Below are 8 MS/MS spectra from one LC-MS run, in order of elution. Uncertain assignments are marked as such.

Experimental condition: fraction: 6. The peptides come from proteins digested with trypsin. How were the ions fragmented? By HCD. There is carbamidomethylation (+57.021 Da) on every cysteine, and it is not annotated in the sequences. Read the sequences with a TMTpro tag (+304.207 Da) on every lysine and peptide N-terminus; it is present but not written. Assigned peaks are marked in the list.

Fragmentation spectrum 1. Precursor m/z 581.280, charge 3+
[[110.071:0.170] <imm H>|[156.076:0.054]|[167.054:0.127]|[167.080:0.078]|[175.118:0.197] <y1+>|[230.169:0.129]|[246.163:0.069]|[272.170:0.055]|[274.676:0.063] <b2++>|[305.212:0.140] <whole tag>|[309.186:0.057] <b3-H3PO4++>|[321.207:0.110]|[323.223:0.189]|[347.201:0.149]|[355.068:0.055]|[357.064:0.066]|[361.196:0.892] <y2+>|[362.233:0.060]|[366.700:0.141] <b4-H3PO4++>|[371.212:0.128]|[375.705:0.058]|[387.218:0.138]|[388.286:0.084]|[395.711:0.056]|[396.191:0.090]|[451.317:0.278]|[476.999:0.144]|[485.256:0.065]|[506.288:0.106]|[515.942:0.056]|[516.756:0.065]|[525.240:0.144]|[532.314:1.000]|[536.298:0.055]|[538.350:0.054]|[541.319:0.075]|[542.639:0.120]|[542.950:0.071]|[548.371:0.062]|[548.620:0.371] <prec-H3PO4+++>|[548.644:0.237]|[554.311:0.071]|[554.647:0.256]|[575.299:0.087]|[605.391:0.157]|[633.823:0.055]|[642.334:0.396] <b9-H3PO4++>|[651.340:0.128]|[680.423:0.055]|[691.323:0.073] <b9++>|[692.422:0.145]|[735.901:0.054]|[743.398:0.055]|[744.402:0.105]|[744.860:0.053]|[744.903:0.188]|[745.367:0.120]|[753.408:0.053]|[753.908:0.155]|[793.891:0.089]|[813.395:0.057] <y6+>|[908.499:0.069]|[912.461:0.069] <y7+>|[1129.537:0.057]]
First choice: SRS[Phospho]DVTHVDWR
Confidence: 0.75
Next best: S[Phospho]RSDVTHVDWR (prob. 0.20)
These differ only in where the modification sits.
Observed mass: 1740.818 Da

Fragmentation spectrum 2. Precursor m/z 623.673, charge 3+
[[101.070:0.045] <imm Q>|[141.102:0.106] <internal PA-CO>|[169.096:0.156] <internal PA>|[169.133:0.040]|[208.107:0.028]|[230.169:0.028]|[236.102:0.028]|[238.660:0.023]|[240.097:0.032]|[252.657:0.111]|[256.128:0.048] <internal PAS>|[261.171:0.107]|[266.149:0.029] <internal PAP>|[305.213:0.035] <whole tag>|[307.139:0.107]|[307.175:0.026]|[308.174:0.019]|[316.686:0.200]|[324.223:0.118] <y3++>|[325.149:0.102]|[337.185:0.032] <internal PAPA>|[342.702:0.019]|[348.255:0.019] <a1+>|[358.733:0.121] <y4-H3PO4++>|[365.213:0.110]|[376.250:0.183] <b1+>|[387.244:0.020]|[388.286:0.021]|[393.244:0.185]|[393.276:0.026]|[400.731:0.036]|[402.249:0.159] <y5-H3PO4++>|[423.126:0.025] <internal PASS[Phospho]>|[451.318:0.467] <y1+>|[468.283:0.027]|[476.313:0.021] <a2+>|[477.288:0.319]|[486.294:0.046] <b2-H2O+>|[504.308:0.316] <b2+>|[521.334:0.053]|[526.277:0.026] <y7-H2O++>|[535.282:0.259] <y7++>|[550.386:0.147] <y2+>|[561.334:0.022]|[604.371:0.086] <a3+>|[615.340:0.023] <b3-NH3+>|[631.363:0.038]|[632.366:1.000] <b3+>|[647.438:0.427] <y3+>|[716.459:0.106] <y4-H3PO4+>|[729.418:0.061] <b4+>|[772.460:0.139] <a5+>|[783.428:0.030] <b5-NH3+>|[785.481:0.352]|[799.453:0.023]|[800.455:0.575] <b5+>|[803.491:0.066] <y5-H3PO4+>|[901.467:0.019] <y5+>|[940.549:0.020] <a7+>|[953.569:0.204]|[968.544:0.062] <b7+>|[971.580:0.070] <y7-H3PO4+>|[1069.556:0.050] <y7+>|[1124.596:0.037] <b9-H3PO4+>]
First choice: AQQPAPASS[Phospho]PVK
Confidence: 0.98
Mods: phosphorylation on S9; Bond coverage: 9 of 11; Observed mass: 1867.997 Da; Order not shown by the fragments: P6-A7, S8-S9

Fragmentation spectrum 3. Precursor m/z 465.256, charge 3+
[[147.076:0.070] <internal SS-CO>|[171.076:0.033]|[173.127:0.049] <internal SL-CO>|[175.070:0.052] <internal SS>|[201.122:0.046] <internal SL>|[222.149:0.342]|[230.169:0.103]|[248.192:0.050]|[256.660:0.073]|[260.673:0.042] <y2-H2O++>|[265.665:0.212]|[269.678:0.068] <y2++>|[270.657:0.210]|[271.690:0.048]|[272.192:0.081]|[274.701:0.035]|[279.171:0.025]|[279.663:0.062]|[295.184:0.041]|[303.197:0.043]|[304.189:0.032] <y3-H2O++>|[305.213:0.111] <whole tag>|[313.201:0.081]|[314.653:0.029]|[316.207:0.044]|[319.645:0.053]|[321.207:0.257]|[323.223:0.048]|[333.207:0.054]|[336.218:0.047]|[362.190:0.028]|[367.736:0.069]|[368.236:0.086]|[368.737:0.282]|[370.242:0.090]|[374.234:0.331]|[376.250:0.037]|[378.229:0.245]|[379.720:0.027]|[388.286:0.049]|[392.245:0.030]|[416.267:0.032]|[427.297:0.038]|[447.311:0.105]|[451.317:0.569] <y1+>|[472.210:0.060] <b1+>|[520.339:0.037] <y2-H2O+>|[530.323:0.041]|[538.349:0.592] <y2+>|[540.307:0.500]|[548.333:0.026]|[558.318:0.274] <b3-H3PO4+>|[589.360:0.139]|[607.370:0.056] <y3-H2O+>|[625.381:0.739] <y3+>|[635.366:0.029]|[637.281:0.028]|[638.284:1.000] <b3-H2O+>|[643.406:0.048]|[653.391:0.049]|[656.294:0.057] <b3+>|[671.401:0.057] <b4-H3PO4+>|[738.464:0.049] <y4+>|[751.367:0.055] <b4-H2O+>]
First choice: S[Phospho]PSLSSK
Confidence: 0.99
Mods: phosphorylation on S1; Bond coverage: 5 of 6; Observed mass: 1392.746 Da; Order not shown by the fragments: P2-S3

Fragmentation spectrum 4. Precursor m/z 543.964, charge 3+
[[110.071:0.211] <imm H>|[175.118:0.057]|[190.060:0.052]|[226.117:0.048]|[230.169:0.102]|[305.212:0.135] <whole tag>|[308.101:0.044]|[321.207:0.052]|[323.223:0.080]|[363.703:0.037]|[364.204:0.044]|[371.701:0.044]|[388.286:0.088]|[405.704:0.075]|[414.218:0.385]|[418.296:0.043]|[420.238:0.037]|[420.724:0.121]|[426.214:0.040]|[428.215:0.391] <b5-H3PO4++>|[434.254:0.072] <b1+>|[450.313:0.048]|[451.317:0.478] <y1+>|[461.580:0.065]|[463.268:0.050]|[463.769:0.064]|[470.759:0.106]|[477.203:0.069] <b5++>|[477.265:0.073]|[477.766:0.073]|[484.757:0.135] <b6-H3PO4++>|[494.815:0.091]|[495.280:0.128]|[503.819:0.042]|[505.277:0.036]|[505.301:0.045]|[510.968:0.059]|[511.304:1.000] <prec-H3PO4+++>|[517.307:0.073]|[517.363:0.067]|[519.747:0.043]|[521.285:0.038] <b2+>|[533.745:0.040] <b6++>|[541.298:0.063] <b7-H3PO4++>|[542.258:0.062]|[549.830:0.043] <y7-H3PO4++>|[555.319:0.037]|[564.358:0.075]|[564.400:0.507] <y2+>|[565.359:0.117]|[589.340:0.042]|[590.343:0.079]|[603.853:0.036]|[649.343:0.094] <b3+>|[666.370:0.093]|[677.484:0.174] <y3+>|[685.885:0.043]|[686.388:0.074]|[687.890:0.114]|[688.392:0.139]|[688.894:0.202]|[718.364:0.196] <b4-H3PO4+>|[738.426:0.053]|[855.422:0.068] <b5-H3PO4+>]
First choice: ESQS[Phospho]HLLK
Confidence: 0.99
Mods: phosphorylation on S4; Bond coverage: 6 of 7; Observed mass: 1628.870 Da; Order not shown by the fragments: S4-H5

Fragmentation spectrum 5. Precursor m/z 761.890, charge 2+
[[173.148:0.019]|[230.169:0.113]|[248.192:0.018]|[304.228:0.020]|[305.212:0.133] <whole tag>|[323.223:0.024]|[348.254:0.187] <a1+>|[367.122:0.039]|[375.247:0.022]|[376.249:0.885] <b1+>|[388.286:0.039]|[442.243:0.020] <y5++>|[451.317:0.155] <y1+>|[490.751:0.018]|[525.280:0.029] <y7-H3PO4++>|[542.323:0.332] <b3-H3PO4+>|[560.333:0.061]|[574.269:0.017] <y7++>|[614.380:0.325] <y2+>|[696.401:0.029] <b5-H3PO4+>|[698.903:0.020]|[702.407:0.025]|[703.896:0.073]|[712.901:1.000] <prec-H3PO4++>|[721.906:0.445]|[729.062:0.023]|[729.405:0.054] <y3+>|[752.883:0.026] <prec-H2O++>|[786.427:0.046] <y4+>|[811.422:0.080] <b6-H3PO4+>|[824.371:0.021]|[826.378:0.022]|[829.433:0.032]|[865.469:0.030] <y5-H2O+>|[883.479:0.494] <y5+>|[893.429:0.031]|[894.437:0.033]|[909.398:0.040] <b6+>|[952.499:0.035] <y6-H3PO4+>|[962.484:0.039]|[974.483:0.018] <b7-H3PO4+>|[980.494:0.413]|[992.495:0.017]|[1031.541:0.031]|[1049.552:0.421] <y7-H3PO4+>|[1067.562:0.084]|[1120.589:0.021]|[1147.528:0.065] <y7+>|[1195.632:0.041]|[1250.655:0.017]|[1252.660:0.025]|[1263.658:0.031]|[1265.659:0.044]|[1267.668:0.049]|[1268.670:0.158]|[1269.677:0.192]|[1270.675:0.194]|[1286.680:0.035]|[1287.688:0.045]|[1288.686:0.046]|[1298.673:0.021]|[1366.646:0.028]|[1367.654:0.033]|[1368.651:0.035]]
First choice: APS[Phospho]PGDYK
Confidence: 0.99
Mods: phosphorylation on S3; Bond coverage: 6 of 7; Observed mass: 1521.765 Da; Order not shown by the fragments: P2-S3

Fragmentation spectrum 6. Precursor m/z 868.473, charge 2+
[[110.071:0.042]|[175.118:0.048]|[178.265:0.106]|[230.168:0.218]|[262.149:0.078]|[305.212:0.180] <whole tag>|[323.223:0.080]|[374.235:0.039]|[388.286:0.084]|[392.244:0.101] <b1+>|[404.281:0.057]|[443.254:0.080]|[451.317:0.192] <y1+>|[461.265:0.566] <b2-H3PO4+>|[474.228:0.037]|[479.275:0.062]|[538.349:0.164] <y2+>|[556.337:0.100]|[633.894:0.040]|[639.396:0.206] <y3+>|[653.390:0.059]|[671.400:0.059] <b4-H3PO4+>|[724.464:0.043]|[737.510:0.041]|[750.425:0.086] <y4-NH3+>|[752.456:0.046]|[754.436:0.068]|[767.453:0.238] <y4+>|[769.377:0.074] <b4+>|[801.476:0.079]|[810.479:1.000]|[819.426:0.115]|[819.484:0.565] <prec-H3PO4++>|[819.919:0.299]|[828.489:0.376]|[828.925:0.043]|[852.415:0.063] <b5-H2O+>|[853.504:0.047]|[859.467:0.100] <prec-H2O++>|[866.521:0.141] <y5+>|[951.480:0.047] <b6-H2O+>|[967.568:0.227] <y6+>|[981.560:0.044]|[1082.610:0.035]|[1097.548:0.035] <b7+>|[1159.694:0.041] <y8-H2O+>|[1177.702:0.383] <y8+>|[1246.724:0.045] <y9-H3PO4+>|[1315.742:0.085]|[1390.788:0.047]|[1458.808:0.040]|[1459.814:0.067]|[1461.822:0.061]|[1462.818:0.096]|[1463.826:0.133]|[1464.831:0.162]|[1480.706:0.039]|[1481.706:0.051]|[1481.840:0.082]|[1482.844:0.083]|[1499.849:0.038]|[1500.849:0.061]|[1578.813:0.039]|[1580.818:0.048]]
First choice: SS[Phospho]PITVQTSK
Confidence: 0.98
Mods: phosphorylation on S2; Bond coverage: 8 of 9; Observed mass: 1734.931 Da; Order not shown by the fragments: P3-I4

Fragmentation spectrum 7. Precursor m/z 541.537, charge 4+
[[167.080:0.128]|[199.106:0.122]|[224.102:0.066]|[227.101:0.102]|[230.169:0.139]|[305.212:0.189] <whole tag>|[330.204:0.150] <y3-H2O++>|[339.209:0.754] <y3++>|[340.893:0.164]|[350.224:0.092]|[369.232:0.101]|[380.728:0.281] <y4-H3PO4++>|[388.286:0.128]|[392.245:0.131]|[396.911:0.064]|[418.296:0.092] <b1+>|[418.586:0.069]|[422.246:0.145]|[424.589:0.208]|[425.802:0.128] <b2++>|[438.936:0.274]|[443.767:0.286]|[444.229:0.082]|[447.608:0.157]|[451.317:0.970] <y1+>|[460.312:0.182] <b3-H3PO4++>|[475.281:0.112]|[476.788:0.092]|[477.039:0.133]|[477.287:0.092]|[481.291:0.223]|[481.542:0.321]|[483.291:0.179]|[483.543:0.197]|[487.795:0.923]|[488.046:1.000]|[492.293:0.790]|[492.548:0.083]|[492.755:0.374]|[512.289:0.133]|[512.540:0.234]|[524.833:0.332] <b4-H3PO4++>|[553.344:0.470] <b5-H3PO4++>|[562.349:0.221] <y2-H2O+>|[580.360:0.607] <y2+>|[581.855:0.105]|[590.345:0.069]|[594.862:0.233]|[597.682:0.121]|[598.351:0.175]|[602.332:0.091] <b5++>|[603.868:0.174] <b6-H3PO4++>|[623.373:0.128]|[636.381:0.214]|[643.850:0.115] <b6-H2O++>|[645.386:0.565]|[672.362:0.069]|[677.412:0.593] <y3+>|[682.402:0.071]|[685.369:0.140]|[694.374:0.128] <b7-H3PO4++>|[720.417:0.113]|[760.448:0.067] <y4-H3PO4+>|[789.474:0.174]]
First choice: LKS[Phospho]EGTT[Phospho]PEK selected as M+1
Confidence: 0.95
Mods: phosphorylation on S3 and phosphorylation on T7; Bond coverage: 6 of 9; Observed mass: 2162.119 Da (M+1 peak); Order not shown by the fragments: S3-G5, T6-T7

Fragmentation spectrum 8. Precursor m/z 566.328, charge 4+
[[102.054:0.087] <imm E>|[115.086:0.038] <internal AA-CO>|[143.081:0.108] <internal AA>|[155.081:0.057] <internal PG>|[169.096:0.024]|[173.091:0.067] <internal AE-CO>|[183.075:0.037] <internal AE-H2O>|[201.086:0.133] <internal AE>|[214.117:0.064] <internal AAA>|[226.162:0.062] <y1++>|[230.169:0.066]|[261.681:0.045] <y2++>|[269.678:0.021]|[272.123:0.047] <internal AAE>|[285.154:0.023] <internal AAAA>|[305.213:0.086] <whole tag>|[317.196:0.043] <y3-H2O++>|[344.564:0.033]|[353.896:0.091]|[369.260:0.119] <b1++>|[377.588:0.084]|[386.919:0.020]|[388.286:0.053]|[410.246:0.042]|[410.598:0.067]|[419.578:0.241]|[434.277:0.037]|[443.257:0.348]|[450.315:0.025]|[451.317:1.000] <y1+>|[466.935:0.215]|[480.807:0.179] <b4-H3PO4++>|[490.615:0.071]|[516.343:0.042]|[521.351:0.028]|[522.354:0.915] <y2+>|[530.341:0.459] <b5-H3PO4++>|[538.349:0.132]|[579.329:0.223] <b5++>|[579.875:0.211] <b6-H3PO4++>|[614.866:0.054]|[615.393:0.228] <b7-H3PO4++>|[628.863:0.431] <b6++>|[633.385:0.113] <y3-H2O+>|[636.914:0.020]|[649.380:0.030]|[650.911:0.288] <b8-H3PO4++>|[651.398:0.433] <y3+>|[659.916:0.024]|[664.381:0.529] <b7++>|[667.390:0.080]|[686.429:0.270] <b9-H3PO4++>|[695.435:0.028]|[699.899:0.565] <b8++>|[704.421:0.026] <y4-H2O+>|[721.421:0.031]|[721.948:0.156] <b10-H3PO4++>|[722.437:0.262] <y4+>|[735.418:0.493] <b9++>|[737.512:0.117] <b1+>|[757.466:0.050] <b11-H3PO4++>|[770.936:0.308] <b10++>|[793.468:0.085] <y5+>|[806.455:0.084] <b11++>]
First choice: KPGS[Phospho]VVAAAAAEAK
Confidence: 0.95
Mods: phosphorylation on S4; Bond coverage: 10 of 13; Observed mass: 2261.283 Da; Order not shown by the fragments: P2-V5